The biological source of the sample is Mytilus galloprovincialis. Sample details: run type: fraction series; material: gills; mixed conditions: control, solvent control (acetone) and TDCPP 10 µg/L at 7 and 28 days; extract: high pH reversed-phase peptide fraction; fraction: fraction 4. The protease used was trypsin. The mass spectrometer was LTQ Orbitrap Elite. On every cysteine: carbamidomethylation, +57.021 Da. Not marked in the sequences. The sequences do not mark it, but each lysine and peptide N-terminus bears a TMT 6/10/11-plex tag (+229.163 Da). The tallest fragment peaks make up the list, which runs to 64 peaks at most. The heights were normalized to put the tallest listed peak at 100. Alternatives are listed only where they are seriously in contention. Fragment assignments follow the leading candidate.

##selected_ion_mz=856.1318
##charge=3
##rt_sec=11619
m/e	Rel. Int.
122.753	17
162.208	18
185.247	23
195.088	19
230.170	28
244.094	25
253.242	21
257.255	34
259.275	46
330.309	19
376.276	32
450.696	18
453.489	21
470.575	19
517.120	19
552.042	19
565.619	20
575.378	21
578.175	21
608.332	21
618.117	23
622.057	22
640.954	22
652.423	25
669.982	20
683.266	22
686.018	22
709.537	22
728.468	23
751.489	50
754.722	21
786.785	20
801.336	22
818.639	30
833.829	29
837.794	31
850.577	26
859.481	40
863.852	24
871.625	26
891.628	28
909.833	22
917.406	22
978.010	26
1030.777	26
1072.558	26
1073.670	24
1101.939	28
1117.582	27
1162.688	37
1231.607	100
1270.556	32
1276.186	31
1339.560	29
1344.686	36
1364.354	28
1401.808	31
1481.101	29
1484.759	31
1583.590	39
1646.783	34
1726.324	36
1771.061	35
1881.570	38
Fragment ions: 376.276 -> y1 | 652.423 -> y3 | 751.489 -> y4 | 859.481 -> b5 | 1231.607 -> b8 | 1344.686 -> b9 | 230.170 -> intact tag
Best hit: QTWTLEQDLNEEVVYIK (good, 90%)
Chemical formula: C111[13C]8H186N24[15N]2O36
Monoisotopic mass: 2565.3732 Da
Mass error: +0.1 ppm
Intensity explained: 18%